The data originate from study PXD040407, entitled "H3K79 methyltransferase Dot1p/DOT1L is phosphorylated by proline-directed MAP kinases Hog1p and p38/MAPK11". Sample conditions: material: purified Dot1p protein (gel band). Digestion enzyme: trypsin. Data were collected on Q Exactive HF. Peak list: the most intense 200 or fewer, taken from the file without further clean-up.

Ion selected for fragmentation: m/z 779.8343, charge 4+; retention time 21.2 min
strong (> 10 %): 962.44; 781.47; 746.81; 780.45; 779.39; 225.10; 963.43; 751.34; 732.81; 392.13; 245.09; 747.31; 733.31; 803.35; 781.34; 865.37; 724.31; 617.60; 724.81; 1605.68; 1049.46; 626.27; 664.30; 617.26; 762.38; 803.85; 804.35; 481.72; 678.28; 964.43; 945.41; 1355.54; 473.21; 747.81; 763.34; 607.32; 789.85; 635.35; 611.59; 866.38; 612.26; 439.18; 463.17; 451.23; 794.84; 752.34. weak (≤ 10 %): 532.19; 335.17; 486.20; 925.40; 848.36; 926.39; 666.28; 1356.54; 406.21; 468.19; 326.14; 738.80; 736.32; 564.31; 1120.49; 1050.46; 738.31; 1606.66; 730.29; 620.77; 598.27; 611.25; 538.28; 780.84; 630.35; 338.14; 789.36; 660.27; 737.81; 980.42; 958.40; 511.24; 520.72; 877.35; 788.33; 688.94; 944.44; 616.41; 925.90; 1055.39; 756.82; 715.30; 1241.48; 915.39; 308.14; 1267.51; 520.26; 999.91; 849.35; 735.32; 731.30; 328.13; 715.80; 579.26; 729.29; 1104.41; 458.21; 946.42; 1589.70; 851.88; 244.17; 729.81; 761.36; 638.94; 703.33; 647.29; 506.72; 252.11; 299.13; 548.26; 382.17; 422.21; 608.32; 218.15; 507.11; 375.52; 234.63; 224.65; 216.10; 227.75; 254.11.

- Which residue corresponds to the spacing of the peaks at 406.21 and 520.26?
  The interval measures 114.05 and matches asparagine (N), residue mass 114.04.

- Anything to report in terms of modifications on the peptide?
  Reportable modification: yes; oxidation on M15 and oxidation on M16.

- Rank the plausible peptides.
  SHTYHHNYSNNHIPM(+15.99)M(+15.99)ASPNSGSNAGMK
Estimated probability: 99%
Other possibilities: nothing close

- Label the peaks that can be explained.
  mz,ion
225.10,b2
245.09,int. PM(+15.99)
252.11,int. HN
299.13,int. SPN
308.14,b3-18
326.14,b3
335.17,y3
382.17,b6^2
392.13,int. PM(+15.99)M(+15.99)
406.21,y4
439.18,b7^2
463.17,int. PM(+15.99)M(+15.99)A
473.21,y10-17^2
481.72,y10^2
520.26,y5
520.72,b8^2
598.27,a5
612.26,b10-18^2
617.26,b15^3
617.60,b15^3 M+1
626.27,b5
647.29,y7-17
664.30,y7
666.28,b16^3
678.28,b11^2
737.81,b12-18^2
738.31,b12-17^2
738.80,b12-17^2 M+1
746.81,b12^2
747.31,b12^2 M+1
747.81,b12^2 M+2
751.34,y8
752.34,y8 M+1
763.34,b6
794.84,b13-17^2
803.35,b13^2
803.85,b13^2 M+1
804.35,b13^2 M+2
848.36,y9-17
851.88,b14^2
865.37,y9
866.38,y9 M+1
877.35,b7
925.40,b15^2
925.90,b15^2 M+1
944.44,y10-18
945.41,y10-17
946.42,y10-17 M+1
962.44,y10
963.43,y10 M+1
964.43,y10 M+2
1049.46,y11
1050.46,y11 M+1
1120.49,y12
1241.48,b10
1355.54,b11
1356.54,b11 M+1
1605.68,b13

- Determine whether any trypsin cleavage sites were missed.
  None were missed.

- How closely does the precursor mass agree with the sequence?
  Calculated m/z 779.8344 implies an error of -0.1 ppm.

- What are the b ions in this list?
  b2, b3, b5, b6, b7, b8, b10, b11, b12, b13, b14, b15 and b16.

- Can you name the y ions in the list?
  y3, y4, y5, y7, y8, y9, y10, y11 and y12.